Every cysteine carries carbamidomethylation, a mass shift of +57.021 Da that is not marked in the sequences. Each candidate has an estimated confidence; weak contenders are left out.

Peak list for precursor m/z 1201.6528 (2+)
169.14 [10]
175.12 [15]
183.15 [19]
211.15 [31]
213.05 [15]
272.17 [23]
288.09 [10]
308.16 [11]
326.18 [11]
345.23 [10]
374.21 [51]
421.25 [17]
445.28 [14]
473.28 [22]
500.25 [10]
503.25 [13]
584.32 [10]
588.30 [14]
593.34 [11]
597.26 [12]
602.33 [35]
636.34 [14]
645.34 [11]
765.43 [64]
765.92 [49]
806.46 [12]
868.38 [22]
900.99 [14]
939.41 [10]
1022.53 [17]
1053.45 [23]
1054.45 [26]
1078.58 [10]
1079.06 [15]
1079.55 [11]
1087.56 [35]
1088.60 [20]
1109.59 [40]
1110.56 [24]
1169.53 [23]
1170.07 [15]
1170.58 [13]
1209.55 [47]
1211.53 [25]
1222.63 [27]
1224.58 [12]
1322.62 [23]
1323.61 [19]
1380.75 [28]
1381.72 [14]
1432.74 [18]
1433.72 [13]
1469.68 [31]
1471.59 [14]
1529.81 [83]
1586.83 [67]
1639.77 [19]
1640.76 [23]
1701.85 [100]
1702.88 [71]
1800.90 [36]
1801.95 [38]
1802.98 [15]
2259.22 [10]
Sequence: EVPLYVN(deam)GPPIISSEAVQYAVR 0.90
Modifications: deamidation on N7
Chemical formula: C110H172N26O34
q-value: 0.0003
Protein match: Kin of IRRE-like protein 1 (KIRREL1, Q96J84)
Residues: 384-405
Protein's organism: Homo sapiens
Precursor neutral mass: 2401.291 Da
Order taken from the database: E1-V2, L4-Y5, P9-I11, I12-S13, S14-E15, A16-V17, Q18-Y19, A20-V21
What each peak is: y1 (175.12), y3 (345.23), y5 (636.34), y7 (806.46), y9 (1022.53), y11 (1222.63), y14 (1529.81), y14(2+) (765.43), y15 (1586.83), y16 (1701.85), y17(2+) (900.99), y20(2+) (1087.56), b3 (326.18), b5 (602.33), b13 (1380.75), y20-18(2+) (1078.58), y20-17(2+) (1079.06), b3-18 (308.16), b4-18 (421.25), b5-18 (584.32), internal-PLY (374.21), internal-VPLY (473.28), internal-PLYVN(deam) (588.30)

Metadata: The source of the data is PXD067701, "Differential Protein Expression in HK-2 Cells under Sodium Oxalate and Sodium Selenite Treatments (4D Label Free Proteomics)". The sample comes from Homo sapiens. Digestion protease: trypsin. MS/MS on Q Exactive, fragmentation by HCD.